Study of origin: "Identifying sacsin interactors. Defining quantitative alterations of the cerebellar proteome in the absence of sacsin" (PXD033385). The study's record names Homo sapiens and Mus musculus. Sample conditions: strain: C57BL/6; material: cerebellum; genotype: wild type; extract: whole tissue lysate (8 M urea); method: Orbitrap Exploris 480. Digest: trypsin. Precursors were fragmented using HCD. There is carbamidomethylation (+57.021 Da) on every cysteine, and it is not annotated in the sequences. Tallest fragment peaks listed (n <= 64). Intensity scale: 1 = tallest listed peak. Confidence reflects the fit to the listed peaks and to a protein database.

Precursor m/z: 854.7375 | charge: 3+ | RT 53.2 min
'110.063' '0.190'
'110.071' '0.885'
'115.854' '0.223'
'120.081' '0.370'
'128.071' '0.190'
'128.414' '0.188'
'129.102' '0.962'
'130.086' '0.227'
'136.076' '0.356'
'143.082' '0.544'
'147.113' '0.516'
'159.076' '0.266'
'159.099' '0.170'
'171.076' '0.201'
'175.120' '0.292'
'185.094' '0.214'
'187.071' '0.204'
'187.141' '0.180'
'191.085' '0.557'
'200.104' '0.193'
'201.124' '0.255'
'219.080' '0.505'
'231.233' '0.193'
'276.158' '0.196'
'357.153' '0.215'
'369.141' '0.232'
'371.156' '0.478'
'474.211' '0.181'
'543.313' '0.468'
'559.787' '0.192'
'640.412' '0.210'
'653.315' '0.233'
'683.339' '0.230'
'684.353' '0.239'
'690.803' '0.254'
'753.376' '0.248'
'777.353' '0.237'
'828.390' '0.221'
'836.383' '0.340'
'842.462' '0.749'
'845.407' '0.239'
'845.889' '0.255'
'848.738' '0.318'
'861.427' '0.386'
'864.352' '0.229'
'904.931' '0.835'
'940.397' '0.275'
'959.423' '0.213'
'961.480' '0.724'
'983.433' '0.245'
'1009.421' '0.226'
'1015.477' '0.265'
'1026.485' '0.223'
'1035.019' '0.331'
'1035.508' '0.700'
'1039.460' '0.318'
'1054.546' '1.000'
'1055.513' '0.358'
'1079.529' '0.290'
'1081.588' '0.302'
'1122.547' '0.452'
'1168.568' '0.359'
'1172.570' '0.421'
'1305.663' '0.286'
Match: SMTSSFLSSSEIHNPDPTTPLGEK
Match confidence: almost certain
Precursor error: -1.9 ppm | Intensity explained: 51% | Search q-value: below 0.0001 | Residues the ladder does not order: S1-M2, T3-S5, S9-I12, P15-D16, P17-T19, P20-G22
Peak assignments: 147.113: y(1) +K | 276.158: y(2) +E | 543.313: y(5) +PLG | 842.462: y(8) +PTT | 1054.546: y(10) +PD | 1168.568: y(11) +N | 1305.663: y(12) +H | 653.315: y(12)²⁺ | 861.427: y(16)²⁺ | 904.931: y(17)²⁺ +S | 961.480: y(18)²⁺ +L | 1035.019: y(19)²⁺ +F | 1172.570: y(22)²⁺ +TSS | 219.080: b(2) +SM | 129.102: y(1)-H2O | 130.086: y(1)-NH3 | 1026.485: y(19)-NH3²⁺ | 191.085: a(2) | 848.738: precursor-H2O³⁺ | 159.076: int(GE-CO) | 187.071: int(GE) | 201.124: int(LS) | 110.071: H immonium | 120.081: F immonium